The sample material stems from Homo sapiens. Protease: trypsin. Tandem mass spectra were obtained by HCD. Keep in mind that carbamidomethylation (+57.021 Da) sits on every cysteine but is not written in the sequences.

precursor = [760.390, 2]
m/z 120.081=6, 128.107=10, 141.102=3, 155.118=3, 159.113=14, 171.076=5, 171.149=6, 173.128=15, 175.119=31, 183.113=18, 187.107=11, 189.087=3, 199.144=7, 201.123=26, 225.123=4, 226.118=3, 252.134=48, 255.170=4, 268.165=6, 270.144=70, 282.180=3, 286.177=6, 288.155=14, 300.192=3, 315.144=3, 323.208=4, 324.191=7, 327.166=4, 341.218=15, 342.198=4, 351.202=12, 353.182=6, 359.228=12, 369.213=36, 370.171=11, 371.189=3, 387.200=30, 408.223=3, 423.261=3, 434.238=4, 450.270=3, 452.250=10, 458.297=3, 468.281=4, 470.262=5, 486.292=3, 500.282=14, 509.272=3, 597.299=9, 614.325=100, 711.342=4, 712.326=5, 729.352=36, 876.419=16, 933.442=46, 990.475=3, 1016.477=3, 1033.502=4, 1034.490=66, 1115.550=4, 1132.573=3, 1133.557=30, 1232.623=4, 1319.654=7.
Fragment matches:
* 120.081 = imm. F
* 159.113 = int. SV-CO
* 171.076 = int. TS-H2O
* 171.149 = int. VV-CO
* 173.128 = a2
* 175.119 = y1
* 183.113 = b2-H2O
* 187.107 = int. SV
* 189.087 = int. TS
* 199.144 = int. VV
* 201.123 = b2
* 268.165 = int. SVV-H2O
* 270.144 = b3-H2O
* 282.180 = int. VVT-H2O
* 286.177 = int. SVV
* 288.155 = b3
* 300.192 = int. VVT
* 369.213 = b4-H2O
* 370.171 = y3-NH3
* 387.200 = y3
* 458.297 = a5
* 468.281 = b5-H2O
* 486.292 = b5
* 500.282 = y4
* 597.299 = y5-NH3
* 614.325 = y5
* 711.342 = y6-H2O
* 712.326 = y6-NH3
* 729.352 = y6
* 876.419 = y7
* 933.442 = y8
* 1016.477 = y9-H2O
* 1034.490 = y9
* 1115.550 = y10-H2O
* 1133.557 = y10
* 1232.623 = y11
* 1319.654 = y12
Candidates:
1. VTSVVTGFN(deam)NLPDR (98%)
Modified residues: deamidation on N9 | Formula: C66H106N18O23 | Theoretical neutral mass: 1518.7678 Da | Share of listed intensity explained: 78% | Protein match: N-acetyllactosaminide beta-1,3-N-acetylglucosaminyltransferase 2 (B3GNT2, Q9NY97) | Observed mass: 1518.765 Da | Residues whose order the peaks leave open: V1-T2, P12-D13